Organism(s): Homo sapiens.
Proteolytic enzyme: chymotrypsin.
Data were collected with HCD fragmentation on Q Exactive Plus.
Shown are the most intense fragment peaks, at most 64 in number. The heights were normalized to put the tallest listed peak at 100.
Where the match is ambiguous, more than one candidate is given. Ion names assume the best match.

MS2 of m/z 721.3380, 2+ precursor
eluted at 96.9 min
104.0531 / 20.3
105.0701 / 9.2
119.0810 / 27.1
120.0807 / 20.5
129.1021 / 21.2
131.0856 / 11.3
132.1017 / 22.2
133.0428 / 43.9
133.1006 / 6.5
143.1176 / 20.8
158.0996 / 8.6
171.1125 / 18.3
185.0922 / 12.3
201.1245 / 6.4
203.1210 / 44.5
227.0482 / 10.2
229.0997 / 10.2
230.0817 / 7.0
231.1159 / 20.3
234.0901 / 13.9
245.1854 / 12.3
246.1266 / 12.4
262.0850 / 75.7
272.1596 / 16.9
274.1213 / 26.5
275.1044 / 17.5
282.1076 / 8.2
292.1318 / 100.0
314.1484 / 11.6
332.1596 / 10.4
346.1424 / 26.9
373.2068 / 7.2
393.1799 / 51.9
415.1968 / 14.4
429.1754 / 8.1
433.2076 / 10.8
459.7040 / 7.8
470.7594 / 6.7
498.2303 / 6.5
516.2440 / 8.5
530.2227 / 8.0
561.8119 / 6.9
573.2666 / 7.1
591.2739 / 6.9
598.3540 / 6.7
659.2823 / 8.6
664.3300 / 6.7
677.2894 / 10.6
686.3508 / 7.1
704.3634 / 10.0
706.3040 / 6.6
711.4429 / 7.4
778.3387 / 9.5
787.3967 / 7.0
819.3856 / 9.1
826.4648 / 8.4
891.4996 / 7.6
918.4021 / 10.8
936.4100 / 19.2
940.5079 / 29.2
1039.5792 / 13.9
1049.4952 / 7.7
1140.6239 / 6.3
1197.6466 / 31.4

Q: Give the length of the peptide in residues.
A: It contains 13 residues.

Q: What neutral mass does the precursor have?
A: Neutral mass: 1440.661 Da; formula: (m/z − 1.00728) × 2.

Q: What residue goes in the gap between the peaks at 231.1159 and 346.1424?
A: The match is aspartate (D): gap 115.0265, residue mass 115.0269.

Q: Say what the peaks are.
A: 132.1017 y1; 292.1318 y2; 393.1799 y3; 664.3300 y6; 231.1159 b2; 346.1424 b3; 530.2227 b5; 677.2894 b6; 778.3387 b7; 936.4100 b9; 1049.4952 b10; 274.1213 y2-H2O; 659.2823 b6-H2O; 918.4021 b9-H2O; 203.1210 a2; 272.1596 int TGI; 314.1484 int PSF-H2O; 332.1596 int PSF; 373.2068 int TTGI; 433.2076 int PSFT; 591.2739 int PSFTTG; 104.0531 imm. M; 120.0807 imm. F; 133.0428 imm. C(cam)

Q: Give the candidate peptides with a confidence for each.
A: MVDPSFTTGITC[+57.0215]L [secure, 99%]

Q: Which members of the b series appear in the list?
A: b2, b3, b5, b6, b7, b9 and b10.

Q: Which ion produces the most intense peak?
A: m/z 292.1318: y2, the last 2 residues (CL), charge 1+.

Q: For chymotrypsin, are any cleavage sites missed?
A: 1 missed: after F6.

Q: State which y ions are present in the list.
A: y1, y2, y3 and y6.